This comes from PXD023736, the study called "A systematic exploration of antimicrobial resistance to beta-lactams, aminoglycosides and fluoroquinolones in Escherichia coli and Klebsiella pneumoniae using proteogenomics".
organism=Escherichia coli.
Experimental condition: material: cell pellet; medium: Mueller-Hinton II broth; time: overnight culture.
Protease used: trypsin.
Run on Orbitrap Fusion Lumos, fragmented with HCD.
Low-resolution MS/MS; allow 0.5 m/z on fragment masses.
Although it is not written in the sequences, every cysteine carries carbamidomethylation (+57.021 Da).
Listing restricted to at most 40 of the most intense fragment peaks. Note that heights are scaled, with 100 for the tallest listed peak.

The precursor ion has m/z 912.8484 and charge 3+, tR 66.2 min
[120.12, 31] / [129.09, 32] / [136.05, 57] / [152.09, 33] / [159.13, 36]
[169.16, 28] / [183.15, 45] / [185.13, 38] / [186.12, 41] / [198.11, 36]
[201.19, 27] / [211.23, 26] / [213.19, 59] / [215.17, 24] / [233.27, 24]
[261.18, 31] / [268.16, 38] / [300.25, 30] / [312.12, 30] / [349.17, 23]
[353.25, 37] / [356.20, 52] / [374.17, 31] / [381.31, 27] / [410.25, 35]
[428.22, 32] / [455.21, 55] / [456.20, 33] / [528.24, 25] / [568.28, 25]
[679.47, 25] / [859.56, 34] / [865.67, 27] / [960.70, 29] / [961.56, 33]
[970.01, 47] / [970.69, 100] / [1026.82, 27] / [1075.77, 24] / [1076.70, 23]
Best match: GTNTVIVLPIGIGQLGKDTPINWTTK [90%]
Molecular formula: C124H206N32O37
Mass error: +0.4 ppm
Intensity explained: 26%
Bonds covered: 8 of 25
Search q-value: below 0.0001
Neutral mass: 2735.523 Da
Stretches of unproven order: G1-T4, V5-V7, P9-K17, P20-N22, T24-K26
What each peak is: y1-H2O (129.09), y4^2 (268.16), y3 (349.17), b4-H2O (356.20), b4 (374.17), b6-H2O (568.28), y7 (859.56), y8 (960.70), y18^2 (970.01), y19^2 (1026.82), y9 (1075.77)